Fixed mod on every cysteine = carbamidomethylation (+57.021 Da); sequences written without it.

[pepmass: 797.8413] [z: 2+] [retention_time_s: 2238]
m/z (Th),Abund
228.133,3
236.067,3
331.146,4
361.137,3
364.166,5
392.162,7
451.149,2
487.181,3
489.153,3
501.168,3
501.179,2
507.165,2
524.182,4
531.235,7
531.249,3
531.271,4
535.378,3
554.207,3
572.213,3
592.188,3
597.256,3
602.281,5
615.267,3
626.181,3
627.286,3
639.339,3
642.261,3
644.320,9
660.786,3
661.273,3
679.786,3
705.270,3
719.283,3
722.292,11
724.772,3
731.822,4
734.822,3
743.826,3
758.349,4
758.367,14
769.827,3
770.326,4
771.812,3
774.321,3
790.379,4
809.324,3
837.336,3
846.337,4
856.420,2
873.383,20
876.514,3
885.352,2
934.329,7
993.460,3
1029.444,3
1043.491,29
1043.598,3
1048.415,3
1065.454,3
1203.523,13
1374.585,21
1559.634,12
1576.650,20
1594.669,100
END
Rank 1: GYGNCGLDNLY(ph)LR (near certain, 99%)
Modifications: phosphorylation on Y11
Molecular formula: C65H100N19O24PS
Mass error: +2.1 ppm
Matched intensity: 58%
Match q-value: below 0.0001
Residues whose order the peaks leave open: G1-Y2, G3-N4, G6-L7, Y11-R13
Assigned peaks:
1594.669,parent
1043.491,y8
1374.585,y11
873.383,y6
758.367,y5
1203.523,y9
722.292,b7
644.320,y4
531.235,y3
392.162,b4
934.329,b9-NH3
331.146,internal CGL
705.270,b7-NH3
627.286,y4-NH3
592.188,b6-NH3

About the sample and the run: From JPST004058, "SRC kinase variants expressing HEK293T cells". Organism of origin: Homo sapiens. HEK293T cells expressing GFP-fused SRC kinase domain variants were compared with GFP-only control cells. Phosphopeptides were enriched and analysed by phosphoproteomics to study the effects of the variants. Protease for the digest: trypsin.